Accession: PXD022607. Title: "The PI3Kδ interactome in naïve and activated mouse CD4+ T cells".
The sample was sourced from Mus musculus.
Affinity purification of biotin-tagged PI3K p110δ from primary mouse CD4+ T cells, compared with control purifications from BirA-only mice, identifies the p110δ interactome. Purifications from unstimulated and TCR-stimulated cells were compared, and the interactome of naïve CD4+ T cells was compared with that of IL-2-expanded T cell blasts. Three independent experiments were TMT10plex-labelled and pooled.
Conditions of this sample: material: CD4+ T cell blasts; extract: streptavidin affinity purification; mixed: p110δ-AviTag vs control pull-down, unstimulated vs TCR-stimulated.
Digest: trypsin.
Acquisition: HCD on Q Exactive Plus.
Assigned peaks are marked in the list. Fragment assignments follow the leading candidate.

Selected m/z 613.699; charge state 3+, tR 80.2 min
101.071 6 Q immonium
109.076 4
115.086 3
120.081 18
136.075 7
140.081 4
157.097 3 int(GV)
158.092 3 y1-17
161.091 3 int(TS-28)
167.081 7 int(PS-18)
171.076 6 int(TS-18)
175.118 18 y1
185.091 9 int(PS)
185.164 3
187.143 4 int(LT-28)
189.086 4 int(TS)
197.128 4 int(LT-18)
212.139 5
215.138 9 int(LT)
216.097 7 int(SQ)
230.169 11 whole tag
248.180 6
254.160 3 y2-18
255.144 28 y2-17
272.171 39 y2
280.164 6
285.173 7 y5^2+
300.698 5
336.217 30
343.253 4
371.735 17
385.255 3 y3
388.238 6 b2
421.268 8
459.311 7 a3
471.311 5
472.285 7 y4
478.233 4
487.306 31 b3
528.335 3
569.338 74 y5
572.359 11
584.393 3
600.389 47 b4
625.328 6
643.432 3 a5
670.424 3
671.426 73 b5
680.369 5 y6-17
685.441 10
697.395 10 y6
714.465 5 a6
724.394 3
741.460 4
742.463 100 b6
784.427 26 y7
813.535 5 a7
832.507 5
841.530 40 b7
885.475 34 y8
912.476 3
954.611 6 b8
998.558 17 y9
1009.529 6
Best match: (tmt)-TGVLAAVLTSQPSIPR
Posterior probability: 99%
PTMs: a TMT 6/10/11-plex tag on the N-terminus
Formula: C79[13C]4H144N21[15N]O24
Theoretical neutral mass: 1838.0828 Da
Intensity explained: 78%
Bond coverage: 14 of 15
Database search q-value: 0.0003
Observed mass: 1838.075 Da